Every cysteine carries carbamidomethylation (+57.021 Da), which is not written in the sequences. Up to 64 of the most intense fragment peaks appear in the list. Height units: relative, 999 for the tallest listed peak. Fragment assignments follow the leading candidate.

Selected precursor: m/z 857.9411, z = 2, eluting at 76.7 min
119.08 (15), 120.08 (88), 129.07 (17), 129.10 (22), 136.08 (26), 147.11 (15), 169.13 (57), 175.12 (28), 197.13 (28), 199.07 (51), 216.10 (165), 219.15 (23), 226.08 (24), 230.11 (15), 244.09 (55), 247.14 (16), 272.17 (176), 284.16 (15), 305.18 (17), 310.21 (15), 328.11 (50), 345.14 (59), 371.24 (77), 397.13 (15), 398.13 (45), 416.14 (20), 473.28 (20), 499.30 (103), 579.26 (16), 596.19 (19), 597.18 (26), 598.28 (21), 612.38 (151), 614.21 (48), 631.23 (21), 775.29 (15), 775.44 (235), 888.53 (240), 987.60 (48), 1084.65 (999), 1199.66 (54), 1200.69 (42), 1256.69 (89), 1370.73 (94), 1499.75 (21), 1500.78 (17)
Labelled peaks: 175.12 y(1), 272.17 y(2), 371.24 y(3), 499.30 y(4), 612.38 y(5), 775.44 y(6), 888.53 y(7), 987.60 y(8), 1084.65 y(9), 1199.66 y(10), 1256.69 y(11), 1370.73 y(12), 216.10 b(2), 345.14 b(3), 631.23 b(6), 199.07 b(2)-NH3, 328.11 b(3)-NH3, 614.21 b(6)-NH3, 169.13 int. PV-CO, 197.13 int. PV, 226.08 int. NE-H2O, 244.09 int. NE, 310.21 int. PVL, 416.14 int. ENGD, 473.28 int. PVLY, 136.08 imm. Y
Match: TNENGDPVLYIQVPR
Confidence: firm
PTMs: none
Molecular formula: C75H119N21O25
Monoisotopic mass: 1713.8686 Da
Mass error: -0.6 ppm
Bonds covered: 13 of 14
Protein match: Dextranase (dexA, Q54443)
Species: Streptococcus mutans
Order taken from the database: T1-N2

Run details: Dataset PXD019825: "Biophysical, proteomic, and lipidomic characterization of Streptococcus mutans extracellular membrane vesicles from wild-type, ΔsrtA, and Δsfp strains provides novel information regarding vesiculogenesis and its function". Organism(s): Streptococcus mutans serotype C. Sample details: material: cytoplasmic membrane; medium: Terleckyj defined medium; genotype: srtA deletion. Protease for the digest: trypsin. Which instrument? Q Exactive HF.